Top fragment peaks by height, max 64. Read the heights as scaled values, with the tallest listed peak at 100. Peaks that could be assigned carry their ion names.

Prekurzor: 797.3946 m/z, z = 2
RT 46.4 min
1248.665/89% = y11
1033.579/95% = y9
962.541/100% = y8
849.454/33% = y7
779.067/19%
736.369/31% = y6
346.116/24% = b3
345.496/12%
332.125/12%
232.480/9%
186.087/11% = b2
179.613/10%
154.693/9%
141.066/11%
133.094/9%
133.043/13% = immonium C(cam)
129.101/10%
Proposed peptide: NAC[+57.0215]SQALLNYNAVR (confidence 90%)
Modified residues: carbamidomethylation on C3 | Calculated mass: 1592.7729 Da | Error: +1.1 ppm | Share of listed intensity explained: 80% | Backbone bonds with an ion: 6 of 13 | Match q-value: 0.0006 | From protein: Schlafen AlbA-2 domain-containing protein (GSPATT00023052001, A0E3L2) | Residues the ladder does not order: N1-A2, S4-Q5, N9-R14

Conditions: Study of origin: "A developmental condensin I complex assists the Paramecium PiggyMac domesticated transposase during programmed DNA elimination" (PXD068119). The origin of the sample is Paramecium tetraurelia. Protease used: trypsin. Acquired on timsTOF Pro 2.